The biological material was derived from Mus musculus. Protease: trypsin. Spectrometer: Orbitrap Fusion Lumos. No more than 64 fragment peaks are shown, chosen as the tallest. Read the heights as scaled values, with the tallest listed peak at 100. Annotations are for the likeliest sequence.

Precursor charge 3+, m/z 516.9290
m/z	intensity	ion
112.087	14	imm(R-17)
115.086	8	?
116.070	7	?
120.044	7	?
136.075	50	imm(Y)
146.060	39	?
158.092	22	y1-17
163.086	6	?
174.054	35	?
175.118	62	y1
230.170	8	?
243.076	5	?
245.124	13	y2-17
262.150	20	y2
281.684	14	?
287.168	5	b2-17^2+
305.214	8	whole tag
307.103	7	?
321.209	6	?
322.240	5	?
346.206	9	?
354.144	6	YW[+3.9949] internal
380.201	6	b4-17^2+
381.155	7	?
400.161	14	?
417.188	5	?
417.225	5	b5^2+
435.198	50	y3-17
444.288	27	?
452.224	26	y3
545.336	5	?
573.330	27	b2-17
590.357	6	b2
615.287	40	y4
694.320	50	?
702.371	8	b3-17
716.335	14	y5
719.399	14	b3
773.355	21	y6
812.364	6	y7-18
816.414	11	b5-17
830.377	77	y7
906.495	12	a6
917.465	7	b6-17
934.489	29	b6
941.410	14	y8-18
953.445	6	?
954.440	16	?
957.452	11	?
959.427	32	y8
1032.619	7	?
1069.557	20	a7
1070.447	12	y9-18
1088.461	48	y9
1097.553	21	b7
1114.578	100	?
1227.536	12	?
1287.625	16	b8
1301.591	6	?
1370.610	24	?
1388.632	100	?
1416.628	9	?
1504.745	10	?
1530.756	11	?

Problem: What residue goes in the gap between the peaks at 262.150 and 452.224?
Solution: Observed difference: 190.074. Matching residue: tryptophan (W) with oxidation to kynurenine. Residue mass: 190.074.

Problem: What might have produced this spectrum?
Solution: [+304.2071]-REEGGTYW[+3.9949]SR
Estimated probability: 0.90

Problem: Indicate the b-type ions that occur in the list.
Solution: b2, b3, b5, b6, b7 and b8.

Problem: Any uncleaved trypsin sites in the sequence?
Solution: Yes; the enzyme missed 1, after R1.